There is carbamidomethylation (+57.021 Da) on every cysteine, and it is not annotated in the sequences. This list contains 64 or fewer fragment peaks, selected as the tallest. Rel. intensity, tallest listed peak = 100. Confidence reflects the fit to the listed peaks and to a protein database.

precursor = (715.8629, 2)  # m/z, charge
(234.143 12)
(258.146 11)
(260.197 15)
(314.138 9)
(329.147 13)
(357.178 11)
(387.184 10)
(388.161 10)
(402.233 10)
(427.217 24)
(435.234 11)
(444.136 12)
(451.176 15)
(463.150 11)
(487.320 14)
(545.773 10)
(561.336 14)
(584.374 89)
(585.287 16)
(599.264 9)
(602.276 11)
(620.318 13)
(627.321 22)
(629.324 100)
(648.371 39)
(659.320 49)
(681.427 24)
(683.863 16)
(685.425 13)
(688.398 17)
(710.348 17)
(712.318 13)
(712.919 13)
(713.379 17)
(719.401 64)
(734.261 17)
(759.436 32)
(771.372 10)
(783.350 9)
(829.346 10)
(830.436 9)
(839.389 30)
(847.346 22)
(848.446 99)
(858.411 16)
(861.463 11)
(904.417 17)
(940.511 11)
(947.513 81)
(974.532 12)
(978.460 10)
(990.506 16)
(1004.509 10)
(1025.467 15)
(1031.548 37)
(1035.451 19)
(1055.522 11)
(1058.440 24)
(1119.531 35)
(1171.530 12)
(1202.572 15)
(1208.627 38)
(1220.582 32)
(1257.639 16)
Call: LPTDGTM(+15.99)DPNILK
Probability correct: 99%
Other candidates: none in contention
Modifications: oxidation on M7
Elemental formula: C61H103N15O22S
Theoretical neutral mass: 1429.7123 Da
Intensity explained: 30%
Cleavages seen: 9 of 12
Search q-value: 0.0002
Neutral mass: 1429.711 Da
Residues whose order the peaks leave open: G5-T6, M7-D8, L12-K13
What each peak is: 260.197 y2+ | 427.217 b4+ | 487.320 y4+ | 584.374 y5+ | 585.287 b6+ | 602.276 y11-NH3++ | 627.321 y12-CH4SO++ | 659.320 y12++ | 683.863 p-CH4SO++ | 783.350 b8-CH4SO+ | 829.346 b8-H2O+ | 847.346 b8+ | 940.511 y9-CH4SO+ | 1004.509 y9+ | 1058.440 b10+ | 1119.531 y10+ | 1171.530 b11+ | 1202.572 y11-H2O+ | 1220.582 y11+

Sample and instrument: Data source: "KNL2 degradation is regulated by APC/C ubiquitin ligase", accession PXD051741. Sample organism: Arabidopsis thaliana. Experimental condition: extract: IgG bead affinity purification, in-gel tryptic digest. Proteins were proteolysed with trypsin. Instrument for these spectra: maXis.